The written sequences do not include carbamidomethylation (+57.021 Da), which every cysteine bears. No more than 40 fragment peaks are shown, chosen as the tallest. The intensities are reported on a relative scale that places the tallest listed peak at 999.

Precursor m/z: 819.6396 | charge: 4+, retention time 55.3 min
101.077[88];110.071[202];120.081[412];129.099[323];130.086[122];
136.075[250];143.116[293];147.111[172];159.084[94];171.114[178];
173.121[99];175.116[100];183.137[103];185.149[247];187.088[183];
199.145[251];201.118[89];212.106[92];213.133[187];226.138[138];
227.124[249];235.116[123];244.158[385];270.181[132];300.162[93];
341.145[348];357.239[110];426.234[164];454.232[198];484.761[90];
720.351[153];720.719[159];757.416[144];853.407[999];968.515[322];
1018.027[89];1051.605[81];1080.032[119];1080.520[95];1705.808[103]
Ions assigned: y1 +R (175.116), immonium H (110.071), immonium F (120.081), immonium Y (136.075)
Peptide: CSPHLVLSALLSDNHSATYAFSENHYWR
Est. probability: 0.60
Other contenders: anything else, 0.40
Measured neutral mass: 3274.529 Da

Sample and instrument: Cleaved with trypsin. The instrument used was Q Exactive HF-X.